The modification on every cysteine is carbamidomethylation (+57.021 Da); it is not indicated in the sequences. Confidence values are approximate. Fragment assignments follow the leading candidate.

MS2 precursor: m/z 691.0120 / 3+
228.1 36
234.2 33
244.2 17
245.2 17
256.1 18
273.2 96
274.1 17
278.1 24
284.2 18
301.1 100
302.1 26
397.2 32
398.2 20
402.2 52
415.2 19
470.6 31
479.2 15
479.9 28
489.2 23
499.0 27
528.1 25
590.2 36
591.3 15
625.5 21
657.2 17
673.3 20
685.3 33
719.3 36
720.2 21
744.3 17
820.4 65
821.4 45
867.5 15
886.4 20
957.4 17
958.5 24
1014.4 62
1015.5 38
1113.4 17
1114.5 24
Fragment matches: y5+ 489.2; y6+ 590.2; y7+ 719.3; y8+ 820.4; y9+ 957.4; y9++ 479.2; y10+ 1014.4; y11+ 1113.4; y17++ 886.4; b2+ 301.1; b3+ 415.2; b4+ 528.1; b5+ 657.2; b6+ 744.3; b8++ 479.9; b10+ 1114.5; y2-H2O+ 244.2; b3-H2O+ 397.2; a2+ 273.2; y5++ or y2-NH3+ 245.2; b8+ or y18-H2O++ 958.5; p-H2O+++ 685.3; y6+ M+1 591.3; y7+ M+1 720.2; y10+ M+1 1015.5
What it could be: {"HYNIESITVGHTETAGVSR": 0.99}
Calculated mass: 2070.0130 Da | Mass error: +0.5 ppm | Backbone bonds with an ion: 12 of 18 | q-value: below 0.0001 | Protein match: Acetolactate synthase small subunit (ilvH, P37252) | Observed mass: 2070.014 Da

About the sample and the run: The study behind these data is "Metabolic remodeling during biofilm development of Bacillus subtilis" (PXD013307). In terms of species, the sample is from Bacillus subtilis subsp. subtilis NCIB 3610 = ATCC 6051 = DSM 10. Sample conditions: strain: NCIB 3610; material: pellicle biofilm cells; time: 28 h. Peptides were produced with trypsin as the protease. Which fragmentation method? HCD. Expect fragment mass errors of up to 0.5 m/z.